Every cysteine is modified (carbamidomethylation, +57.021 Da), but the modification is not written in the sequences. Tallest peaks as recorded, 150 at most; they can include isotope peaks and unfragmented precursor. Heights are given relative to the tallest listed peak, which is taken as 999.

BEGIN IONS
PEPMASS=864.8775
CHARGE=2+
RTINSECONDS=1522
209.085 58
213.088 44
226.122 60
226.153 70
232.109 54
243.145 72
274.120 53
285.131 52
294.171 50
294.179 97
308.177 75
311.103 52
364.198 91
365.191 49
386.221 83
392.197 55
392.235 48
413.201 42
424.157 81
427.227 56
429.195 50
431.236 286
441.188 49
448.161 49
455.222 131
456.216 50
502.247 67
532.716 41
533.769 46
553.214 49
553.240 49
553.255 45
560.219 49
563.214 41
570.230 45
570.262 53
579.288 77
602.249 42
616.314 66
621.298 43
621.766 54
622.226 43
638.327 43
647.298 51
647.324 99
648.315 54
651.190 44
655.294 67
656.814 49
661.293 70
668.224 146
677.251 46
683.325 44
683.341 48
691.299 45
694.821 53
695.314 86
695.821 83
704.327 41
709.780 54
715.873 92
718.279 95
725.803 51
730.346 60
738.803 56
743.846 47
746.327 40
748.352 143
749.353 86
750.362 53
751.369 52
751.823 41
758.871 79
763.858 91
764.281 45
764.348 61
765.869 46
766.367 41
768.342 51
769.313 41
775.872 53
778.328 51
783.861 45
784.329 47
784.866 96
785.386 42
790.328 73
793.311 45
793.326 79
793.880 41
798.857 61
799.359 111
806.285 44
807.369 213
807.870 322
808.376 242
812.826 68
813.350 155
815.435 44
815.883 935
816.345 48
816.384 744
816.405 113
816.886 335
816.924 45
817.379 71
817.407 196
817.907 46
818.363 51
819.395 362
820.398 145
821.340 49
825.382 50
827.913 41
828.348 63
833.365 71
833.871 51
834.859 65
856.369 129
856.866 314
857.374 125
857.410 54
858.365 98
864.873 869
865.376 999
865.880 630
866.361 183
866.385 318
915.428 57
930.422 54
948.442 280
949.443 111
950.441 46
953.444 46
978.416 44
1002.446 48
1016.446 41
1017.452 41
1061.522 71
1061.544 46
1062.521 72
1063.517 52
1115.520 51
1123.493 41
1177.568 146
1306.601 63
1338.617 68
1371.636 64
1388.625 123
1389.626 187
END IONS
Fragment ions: b2-NH3 at 226.12 | b2 at 243.15 | HF internal at 285.13 | y2 at 294.18 | b3 at 424.16 | DLEA internal at 429.20 | y3 at 431.24 | b4-H3PO4 at 455.22 | b9-H2O++ at 532.72 | b5-H3PO4 at 570.26 | y5 at 647.32 | b5-NH3 at 651.19 | b5 at 668.22 | b6-H3PO4 at 683.34 | y12-H3PO4++ at 694.82 | b12-NH3++ at 709.78 | b12++ at 718.28 | y6-H2O at 730.35 | y6 at 748.35 | y6 iso1 at 749.35 | y6 iso2 at 750.36 | y13-H3PO4++ at 758.87 | b6-NH3 at 764.28 | y13-H2O++ at 798.86 | y13-H2O++ iso1 at 799.36 | y13++ at 807.87 | y13++ iso1 at 808.38 | p-H3PO4++ at 815.88 | p-H3PO4++ iso1 at 816.38 | p-H3PO4++ iso2 at 816.89 | y7 at 819.40 | y7 iso1 at 820.40 | p-NH3++ at 856.37 | p++ at 864.87 | p++ iso1 at 865.38 | p++ iso2 at 865.88 | p++ iso3 at 866.39 | y8-H2O at 930.42 | y8 at 948.44 | y8 iso1 at 949.44 | y8 iso2 at 950.44 | y9 at 1061.52 | y9 iso1 at 1062.52 | y9 iso2 at 1063.52 | y12-H3PO4 at 1388.63 | y12-H3PO4 iso1 at 1389.63
Candidates, best first:
- NKT[Phospho]EDLEATSEHFK, confident, 99%
Modifications: phosphorylation on T3
Molecular formula: C70H110N19O30P
Monoisotopic mass: 1727.7404 Da
Matched intensity: 58%
Backbone bonds with an ion: 10 of 13
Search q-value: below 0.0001
Species: Homo sapiens
Residues whose order the peaks leave open: E4-D5, S10-E11, F13-K14

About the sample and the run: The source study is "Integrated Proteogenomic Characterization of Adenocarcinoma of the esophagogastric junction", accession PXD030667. Sample: Homo sapiens. The peptides come from proteins digested with trypsin. Mass spectrometer used: autoflex.